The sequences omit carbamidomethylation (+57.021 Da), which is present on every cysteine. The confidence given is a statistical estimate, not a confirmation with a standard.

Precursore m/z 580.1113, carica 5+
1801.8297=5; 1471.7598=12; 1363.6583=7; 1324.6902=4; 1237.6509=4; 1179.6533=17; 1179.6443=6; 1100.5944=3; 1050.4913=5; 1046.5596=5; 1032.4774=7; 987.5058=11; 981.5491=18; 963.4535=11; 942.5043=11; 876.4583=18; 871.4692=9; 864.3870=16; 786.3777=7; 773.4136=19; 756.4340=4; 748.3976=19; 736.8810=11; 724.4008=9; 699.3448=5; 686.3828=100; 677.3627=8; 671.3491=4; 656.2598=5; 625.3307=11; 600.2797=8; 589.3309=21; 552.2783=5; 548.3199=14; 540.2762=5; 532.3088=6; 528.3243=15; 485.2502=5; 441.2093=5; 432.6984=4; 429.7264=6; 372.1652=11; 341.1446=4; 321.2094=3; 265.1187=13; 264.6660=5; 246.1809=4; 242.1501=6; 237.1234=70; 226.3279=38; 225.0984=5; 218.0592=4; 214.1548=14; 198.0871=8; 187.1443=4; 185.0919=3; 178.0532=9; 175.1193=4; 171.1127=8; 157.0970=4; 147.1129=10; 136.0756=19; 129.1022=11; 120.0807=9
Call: QLPSAGADKNLVTGDHIPTPQDLPQRK (prob. 90%)
Mods: none; Chemical formula: C125H206N38O41; Monoisotopic mass: 2895.5203 Da; Precursor mass error: -0.1 ppm; Matched intensity: 14%; Backbone bonds with an ion: 8 of 26; Observed mass: 2895.520 Da; Order not fixed by the main ion series: Q1-L2, P3-A7, D8-I17, P18-T19, P20-Q21, P24-R26
Assignments:
1801.8297=5 unassigned; 1471.7598=12 unassigned; 1363.6583=7 unassigned; 1324.6902=4 unassigned; 1237.6509=4 unassigned; 1179.6533=17 unassigned; 1179.6443=6 y10; 1100.5944=3 unassigned; 1050.4913=5 unassigned; 1046.5596=5 unassigned; 1032.4774=7 unassigned; 987.5058=11 unassigned; 981.5491=18 y8; 963.4535=11 unassigned; 942.5043=11 unassigned; 876.4583=18 unassigned; 871.4692=9 unassigned; 864.3870=16 unassigned; 786.3777=7 unassigned; 773.4136=19 unassigned; 756.4340=4 y6; 748.3976=19 unassigned; 736.8810=11 unassigned; 724.4008=9 unassigned; 699.3448=5 unassigned; 686.3828=100 unassigned; 677.3627=8 unassigned; 671.3491=4 unassigned; 656.2598=5 unassigned; 625.3307=11 b7; 600.2797=8 unassigned; 589.3309=21 unassigned; 552.2783=5 unassigned; 548.3199=14 unassigned; 540.2762=5 unassigned; 532.3088=6 unassigned; 528.3243=15 y4; 485.2502=5 unassigned; 441.2093=5 unassigned; 432.6984=4 unassigned; 429.7264=6 unassigned; 372.1652=11 unassigned; 341.1446=4 unassigned; 321.2094=3 y5^2; 265.1187=13 unassigned; 264.6660=5 y4^2; 246.1809=4 unassigned; 242.1501=6 b2; 237.1234=70 unassigned; 226.3279=38 unassigned; 225.0984=5 unassigned; 218.0592=4 unassigned; 214.1548=14 a2; 198.0871=8 unassigned; 187.1443=4 unassigned; 185.0919=3 unassigned; 178.0532=9 unassigned; 175.1193=4 unassigned; 171.1127=8 unassigned; 157.0970=4 unassigned; 147.1129=10 y1; 136.0756=19 unassigned; 129.1022=11 y1-18; 120.0807=9 unassigned
Probably co-isolated: TYFSHIDVSPGSAQVK, 3+, precursor 579.29. Ions: y2 246.1809, b2 265.1187, y5 532.3088, y6 589.3309, y7 686.3828, y8 773.4136, b7 864.3870, b8 963.4535, y10 987.5058, b9 1050.4913, y11 1100.5944, y12 1237.6509, y13 1324.6902, y14 1471.7598

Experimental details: Origin (species): Rattus norvegicus. Sample details: strain: Brown Norway; material: visual cortex. Proteins were subjected to digestion with trypsin. Instrument used: Orbitrap Exploris 480.